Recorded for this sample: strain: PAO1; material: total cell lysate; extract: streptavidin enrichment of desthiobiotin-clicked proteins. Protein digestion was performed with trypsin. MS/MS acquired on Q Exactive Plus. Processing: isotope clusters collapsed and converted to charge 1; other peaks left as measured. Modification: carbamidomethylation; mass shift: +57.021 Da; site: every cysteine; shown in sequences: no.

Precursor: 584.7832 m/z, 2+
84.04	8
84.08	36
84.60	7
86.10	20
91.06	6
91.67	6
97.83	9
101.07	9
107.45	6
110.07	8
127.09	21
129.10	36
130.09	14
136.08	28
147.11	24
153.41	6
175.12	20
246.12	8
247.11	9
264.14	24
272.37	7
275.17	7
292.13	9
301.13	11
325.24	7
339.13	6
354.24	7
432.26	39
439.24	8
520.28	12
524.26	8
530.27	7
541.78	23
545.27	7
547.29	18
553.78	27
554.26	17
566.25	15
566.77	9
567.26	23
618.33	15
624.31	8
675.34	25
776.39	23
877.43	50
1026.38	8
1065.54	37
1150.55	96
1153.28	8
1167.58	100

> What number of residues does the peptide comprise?
It contains 11 residues.

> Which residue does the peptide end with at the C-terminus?
Arginine (R)

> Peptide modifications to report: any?
Yes, the following: deamidation on N7.

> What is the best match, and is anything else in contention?
QYTTGAN(+0.98)SVAR - very strong

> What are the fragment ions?
877.43 y9 | 432.26 y4 | 136.08 imm(Y) | 675.34 y7 | 264.14 a2 | 776.39 y8 | 175.12 y1 | 547.29 y5 | 618.33 y6 | 101.07 a1 | 292.13 b2 | 84.04 imm(Q-NH3)

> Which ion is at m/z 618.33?
m/z: 618.33 | Ion: y6 | Description: the last 6 residues (ANSVAR), charge 1+

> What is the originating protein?
Isoleucine--tRNA ligase (ileS, Q9HVM4), residues 741 to 751.